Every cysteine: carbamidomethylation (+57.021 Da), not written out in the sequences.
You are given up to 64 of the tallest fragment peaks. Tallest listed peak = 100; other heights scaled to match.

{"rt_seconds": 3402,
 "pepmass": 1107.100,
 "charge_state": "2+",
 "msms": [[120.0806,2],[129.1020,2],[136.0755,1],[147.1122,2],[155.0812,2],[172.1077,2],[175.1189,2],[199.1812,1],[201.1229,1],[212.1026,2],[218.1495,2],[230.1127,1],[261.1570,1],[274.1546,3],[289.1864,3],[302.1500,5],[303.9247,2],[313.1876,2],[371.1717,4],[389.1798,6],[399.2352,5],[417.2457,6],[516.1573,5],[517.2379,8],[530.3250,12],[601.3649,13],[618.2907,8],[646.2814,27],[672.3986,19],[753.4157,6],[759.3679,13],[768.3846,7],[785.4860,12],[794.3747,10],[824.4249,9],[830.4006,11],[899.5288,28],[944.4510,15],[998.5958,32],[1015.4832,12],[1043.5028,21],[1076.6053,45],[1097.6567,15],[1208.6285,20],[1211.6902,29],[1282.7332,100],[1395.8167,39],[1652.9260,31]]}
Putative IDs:
- ATPGFSGAELANVVNLAALQAAK, near certain, 98%
Monoisotopic mass: 2212.1852 Da; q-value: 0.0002; Protein match: AAA+ ATPase domain-containing protein (PPAR00522_LOCUS11629, A0A7S0V2B2); Measured neutral mass: 2212.185 Da
Peak identities:
120.0806 imm F
129.1020 y1-H2O
147.1122 y1
155.0812 b2-H2O
201.1229 y2-NH3
218.1495 y2
289.1864 y3
302.1500 internal PGF
313.1876 internal NVV
389.1798 internal PGFS
399.2352 y4-H2O
417.2457 y4
517.2379 internal PGFSGA
530.3250 y5
601.3649 y6
618.2907 b7
672.3986 y7
785.4860 y8
899.5288 y9
998.5958 y10
1097.6567 y11
1211.6902 y12
1282.7332 y13
1395.8167 y14
1652.9260 y17

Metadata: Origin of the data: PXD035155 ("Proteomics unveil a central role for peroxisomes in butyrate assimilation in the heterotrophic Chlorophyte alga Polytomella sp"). The sample comes from Polytomella sp. SAG 198.80. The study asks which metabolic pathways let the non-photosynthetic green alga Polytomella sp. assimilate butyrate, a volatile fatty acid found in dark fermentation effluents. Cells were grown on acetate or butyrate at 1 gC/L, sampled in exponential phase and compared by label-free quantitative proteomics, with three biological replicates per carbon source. Recorded for this sample: strain: SAG 198.80; material: cells; medium: HAP medium with acetate (1 gC/L); time: exponential growth phase. The sample was digested using trypsin. Instrument of acquisition: Q Exactive HF.